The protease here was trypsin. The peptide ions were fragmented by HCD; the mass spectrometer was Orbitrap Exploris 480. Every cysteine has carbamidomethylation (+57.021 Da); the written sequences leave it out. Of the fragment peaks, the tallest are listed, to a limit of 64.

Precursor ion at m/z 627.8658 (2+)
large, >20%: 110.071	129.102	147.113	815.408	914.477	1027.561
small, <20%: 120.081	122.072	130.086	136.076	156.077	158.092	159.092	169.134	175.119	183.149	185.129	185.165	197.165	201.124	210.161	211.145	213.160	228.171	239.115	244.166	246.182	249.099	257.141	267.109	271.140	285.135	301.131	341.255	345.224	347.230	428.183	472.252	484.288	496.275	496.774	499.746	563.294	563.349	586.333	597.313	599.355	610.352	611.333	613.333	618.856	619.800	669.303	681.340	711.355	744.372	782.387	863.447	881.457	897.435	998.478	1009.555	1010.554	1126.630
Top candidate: KVIVAMEHTVK 0.99
Chemical formula: C56H99N15O15S; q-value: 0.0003; Order not fixed by the main ion series: none
Ion assignments:
mz,ion
147.11,y1
246.18,y2
347.23,y3
484.29,y4
613.33,y5
744.37,y6
815.41,y7
914.48,y8
1027.56,y9
1126.63,y10
228.17,b2
341.26,b3
1009.56,b9
129.10,y1-H2O
130.09,y1-NH3
210.16,b2-H2O
211.15,b2-NH3
496.28,b9-H2O^2+
618.86,precursor-H2O^2+
185.17,internal-VI-CO
201.12,internal-TV
213.16,internal-VI
239.12,internal-HT
249.10,internal-EH-H2O
267.11,internal-EH
110.07,imm(H)
496.77,b9-H2O^2+ isotope
1010.55,b9 isotope